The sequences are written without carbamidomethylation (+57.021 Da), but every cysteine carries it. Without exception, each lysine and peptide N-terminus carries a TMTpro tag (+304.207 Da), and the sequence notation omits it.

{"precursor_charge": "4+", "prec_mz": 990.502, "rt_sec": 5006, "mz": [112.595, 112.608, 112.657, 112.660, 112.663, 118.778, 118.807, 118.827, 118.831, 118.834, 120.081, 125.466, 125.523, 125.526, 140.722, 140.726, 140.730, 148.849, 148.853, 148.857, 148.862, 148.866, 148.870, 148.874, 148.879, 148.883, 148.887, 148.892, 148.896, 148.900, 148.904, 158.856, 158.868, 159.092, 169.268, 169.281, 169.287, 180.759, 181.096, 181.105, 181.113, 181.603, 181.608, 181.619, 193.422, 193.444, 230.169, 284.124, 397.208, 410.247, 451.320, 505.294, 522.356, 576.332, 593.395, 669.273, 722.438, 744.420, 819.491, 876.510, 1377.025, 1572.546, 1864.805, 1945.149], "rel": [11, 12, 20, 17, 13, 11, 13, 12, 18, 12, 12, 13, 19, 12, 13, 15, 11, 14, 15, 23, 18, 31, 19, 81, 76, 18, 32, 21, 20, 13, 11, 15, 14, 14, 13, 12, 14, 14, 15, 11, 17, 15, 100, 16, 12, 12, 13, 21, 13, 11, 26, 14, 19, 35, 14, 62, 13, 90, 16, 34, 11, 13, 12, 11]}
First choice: EAAPAPPTEEDIWFDDVDPADIEAAIGPEAAK
Reliability: good, 90%
Bond coverage: 9 of 31
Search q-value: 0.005
From protein: RNA exonuclease 4 (REXO4, Q9GZR2)
Residues: 183-214
Precursor neutral mass: 3957.979 Da
Order not shown by the fragments: E1-A2, P4-A5, P6-I26
Peak assignments: 120.08 immonium F | 159.09 immonium W | 284.12 int(DPA) | 397.21 int(PADI) | 410.25 y(5)^2 | 451.32 y(1) | 505.29 b(2) | 522.36 y(2) | 576.33 b(3) | 593.40 y(3) | 669.27 int(PPTEED) | 722.44 y(4) | 744.42 b(5) | 819.49 y(5) | 876.51 y(6)

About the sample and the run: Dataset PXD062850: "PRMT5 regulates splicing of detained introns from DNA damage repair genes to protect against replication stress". Sample origin: Homo sapiens. Conditions of this sample: material: Merkel cell carcinoma cells. The digesting enzyme was trypsin. MS2 spectra: HCD, acquired on Orbitrap Eclipse.